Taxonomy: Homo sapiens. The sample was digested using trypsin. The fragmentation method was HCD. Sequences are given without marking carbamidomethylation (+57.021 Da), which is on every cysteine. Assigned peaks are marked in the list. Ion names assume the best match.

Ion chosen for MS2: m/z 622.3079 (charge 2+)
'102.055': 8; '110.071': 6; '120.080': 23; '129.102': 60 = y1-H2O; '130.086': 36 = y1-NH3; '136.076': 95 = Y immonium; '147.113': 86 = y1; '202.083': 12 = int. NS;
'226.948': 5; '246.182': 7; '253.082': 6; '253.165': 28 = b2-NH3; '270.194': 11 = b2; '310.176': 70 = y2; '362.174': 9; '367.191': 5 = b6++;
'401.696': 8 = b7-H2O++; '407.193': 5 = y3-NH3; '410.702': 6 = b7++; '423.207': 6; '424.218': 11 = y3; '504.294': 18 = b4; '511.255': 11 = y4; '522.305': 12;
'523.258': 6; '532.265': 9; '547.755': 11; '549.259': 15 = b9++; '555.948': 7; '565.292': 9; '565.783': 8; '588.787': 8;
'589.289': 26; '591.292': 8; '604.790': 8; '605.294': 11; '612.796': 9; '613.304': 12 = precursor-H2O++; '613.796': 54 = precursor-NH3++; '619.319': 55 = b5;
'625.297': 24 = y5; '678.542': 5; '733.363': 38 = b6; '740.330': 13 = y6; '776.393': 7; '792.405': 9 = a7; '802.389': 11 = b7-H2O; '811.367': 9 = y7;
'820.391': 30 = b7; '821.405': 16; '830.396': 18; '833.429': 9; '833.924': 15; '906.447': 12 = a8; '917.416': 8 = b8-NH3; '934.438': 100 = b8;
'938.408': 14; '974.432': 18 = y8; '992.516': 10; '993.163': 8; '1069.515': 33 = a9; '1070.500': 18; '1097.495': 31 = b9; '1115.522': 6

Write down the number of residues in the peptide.
Residues: 10.

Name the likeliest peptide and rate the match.
LRYAN(+0.98)NSNYK
Reliability: 0.98
Alternative assignments: nothing close

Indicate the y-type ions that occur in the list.
y1, y2, y3, y4, y5, y6, y7 and y8.

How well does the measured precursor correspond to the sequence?
m/z calculated: 622.3069. Resulting error: +1.6 ppm.

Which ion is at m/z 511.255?
That's y4 at m/z 511.255, in other words the last 4 residues (SNYK), charge 1+.

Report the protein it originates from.
Protein mago nashi homolog 2 (MAGOHB, Q96A72), residues 34 to 43 (not unique: other genes encoding it, 1).